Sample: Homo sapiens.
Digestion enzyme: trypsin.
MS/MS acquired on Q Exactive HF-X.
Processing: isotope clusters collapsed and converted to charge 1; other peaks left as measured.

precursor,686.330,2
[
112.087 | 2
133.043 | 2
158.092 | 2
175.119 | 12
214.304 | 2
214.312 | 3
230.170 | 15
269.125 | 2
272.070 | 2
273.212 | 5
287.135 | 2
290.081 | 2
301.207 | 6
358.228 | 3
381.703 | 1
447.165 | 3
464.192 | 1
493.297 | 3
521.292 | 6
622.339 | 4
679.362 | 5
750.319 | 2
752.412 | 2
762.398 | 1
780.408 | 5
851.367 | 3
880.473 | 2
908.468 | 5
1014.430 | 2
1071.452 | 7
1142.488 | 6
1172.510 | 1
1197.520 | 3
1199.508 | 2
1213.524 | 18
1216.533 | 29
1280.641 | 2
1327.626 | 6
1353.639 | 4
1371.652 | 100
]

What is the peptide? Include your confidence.
(+229.16)-AGYTGTQC(+57.02)ER
P(correct): 99%

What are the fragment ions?
1371.652 → prec
230.170 → intact tag
175.119 → y1
1071.452 → y9
301.207 → b1
521.292 → b3
679.362 → b5
780.408 → b6
908.468 → b7
273.212 → a1
622.339 → b4
358.228 → b2
851.367 → y7
493.297 → a3
447.165 → y3-NH3
133.043 → immonium C(cam)
158.092 → y1-NH3
750.319 → y6
880.473 → a7
752.412 → a6
112.087 → immonium R-NH3
287.135 → y2-NH3
1014.430 → y8
762.398 → b6-H2O
464.192 → y3

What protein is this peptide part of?
Laminin subunit alpha-3 (LAMA3, Q16787), residues 1759 to 1768.

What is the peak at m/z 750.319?
m/z 750.319 is y6: the last 6 residues (GTQCER), charge 1+.